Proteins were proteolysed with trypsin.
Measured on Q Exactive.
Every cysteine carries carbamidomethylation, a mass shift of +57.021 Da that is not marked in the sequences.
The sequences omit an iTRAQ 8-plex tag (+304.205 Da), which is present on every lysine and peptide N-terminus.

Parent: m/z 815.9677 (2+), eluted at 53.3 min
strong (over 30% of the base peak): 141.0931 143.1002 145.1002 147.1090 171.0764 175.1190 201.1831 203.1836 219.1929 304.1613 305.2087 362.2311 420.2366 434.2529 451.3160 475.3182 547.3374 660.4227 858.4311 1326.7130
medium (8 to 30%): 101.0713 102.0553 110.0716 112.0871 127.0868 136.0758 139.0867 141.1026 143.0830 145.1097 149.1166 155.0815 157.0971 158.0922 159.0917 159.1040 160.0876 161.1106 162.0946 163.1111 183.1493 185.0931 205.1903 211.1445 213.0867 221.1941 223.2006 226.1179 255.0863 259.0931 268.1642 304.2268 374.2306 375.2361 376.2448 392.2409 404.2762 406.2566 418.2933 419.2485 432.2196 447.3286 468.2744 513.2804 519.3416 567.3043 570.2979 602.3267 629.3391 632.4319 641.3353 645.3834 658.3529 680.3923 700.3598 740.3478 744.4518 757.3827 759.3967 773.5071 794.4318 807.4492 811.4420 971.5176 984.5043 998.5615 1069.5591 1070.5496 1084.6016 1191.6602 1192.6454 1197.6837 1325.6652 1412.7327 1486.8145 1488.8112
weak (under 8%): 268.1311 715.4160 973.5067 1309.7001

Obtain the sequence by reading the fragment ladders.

The precursor has m/z 815.9677 and charge 2+, which gives a neutral mass of 1629.921 Da.

y fragments, read from the C-terminus, starting with one water and one proton (19.018):
y1 175.1190: +156.1012 = R
y2 304.1613: +129.0423 = E
y? 700.3598: +396.1985 = unidentified residues
y? 757.3827: +57.0229 = G
y? 858.4311: +101.0484 = T
y? 971.5176: +113.0865 = L/I
y? 1084.6016: +113.0840 = L/I
y? 1197.6837: +113.0821 = L/I
Gap from the last y ion to MH+: 433.24 = E with the terminal +304.21

Reading from the N-terminal end, the b series starts at a proton (1.007):
b1 434.2529: +433.2456 = E with the terminal +304.21
b2 547.3374: +113.0845 = L/I
b3 660.4227: +113.0853 = L/I
b4 773.5071: +113.0844 = L/I

So far the sequence reads ELLLTG[gap 396.1985]ER, with masses in place of the unread parts. Any L could be I.

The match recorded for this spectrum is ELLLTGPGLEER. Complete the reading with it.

- PGLE: calculated 396.201, observed 396.1985
The whole peptide comes to 1629.924 Da, against 1629.921 measured.

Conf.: 99%
Peak labels: 102.0553 -> immonium E, 112.0871 -> immonium R-NH3, 158.0922 -> y1-NH3+, 175.1190 -> y1+, 268.1642 -> PGL internal, 304.1613 -> y2+, 406.2566 -> a1+, 434.2529 -> b1+, 519.3416 -> a2+, 547.3374 -> b2+, 632.4319 -> a3+, 660.4227 -> b3+, 700.3598 -> y6+, 757.3827 -> y7+, 773.5071 -> b4+, 807.4492 -> precursor-NH3++, 858.4311 -> y8+, 971.5176 -> y9+, 1084.6016 -> y10+, 1197.6837 -> y11+